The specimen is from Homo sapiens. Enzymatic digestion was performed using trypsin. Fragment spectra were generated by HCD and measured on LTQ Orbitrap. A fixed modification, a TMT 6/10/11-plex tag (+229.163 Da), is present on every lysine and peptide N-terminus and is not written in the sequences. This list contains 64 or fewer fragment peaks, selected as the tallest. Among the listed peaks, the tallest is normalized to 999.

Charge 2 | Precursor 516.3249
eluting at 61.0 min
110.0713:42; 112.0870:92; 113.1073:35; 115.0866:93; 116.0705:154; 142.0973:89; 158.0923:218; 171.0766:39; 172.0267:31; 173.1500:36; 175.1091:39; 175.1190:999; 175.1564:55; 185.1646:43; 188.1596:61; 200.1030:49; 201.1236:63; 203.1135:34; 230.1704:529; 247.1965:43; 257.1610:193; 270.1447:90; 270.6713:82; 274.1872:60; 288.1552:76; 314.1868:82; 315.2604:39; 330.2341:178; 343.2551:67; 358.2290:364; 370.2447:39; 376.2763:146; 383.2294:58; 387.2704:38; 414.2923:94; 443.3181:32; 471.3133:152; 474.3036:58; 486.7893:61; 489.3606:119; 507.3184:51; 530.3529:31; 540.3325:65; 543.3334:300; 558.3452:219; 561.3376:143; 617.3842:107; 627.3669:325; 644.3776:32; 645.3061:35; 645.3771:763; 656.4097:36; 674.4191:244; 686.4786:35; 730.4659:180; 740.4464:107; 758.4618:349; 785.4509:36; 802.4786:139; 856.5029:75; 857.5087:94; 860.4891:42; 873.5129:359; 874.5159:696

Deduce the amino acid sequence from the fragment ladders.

The 2+ precursor ion, m/z 516.3249, has neutral mass 1030.635 Da.

y series | from C-terminus | start H2O + H+ (19.018):
y1 175.1190: +156.1012 = R
y2 274.1872: +99.0682 = V
y3 387.2704: +113.0832 = L/I
y4 474.3036: +87.0332 = S
y5 561.3376: +87.0340 = S
y6 674.4191: +113.0815 = L/I
MH+ - last y ion: 357.22 = Q with the terminal +229.16

b ladder from the N-terminus, baseline proton = 1.007:
b1 358.2290: +357.2217 = Q with the terminal +229.16
b2 471.3133: +113.0843 = L/I
b3 558.3452: +87.0319 = S
b4 645.3771: +87.0319 = S
b5 758.4618: +113.0847 = L/I
What remains between the final b ion and the whole peptide (MH+, less water)? 255.17 = possibly R + V

Result: QLSSLVR, 1030.634 Da (calculated). These steps cannot tell L from I.

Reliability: 0.85
Alternative assignments: QISSLVR [0.10]
Fragment annotation for the leading candidate:
mz,ion
175.1190,y1
645.3771,b4
230.1704,cleaved tag
358.2290,b1
758.4618,b5
627.3669,b4-H2O
674.4191,y6
558.3452,b3
158.0923,y1-NH3
257.1610,y2-NH3
730.4659,a5
330.2341,a1
471.3133,b2
561.3376,y5
740.4464,b5-H2O
617.3842,a4
112.0870,immonium R-NH3
270.1447,internal LSS-H2O
288.1552,internal LSS
540.3325,b3-H2O
201.1236,internal LS
274.1872,y2
474.3036,y4
507.3184,p-H2O++
370.2447,y3-NH3
387.2704,y3
656.4097,y6-H2O
443.3181,a2
530.3529,a3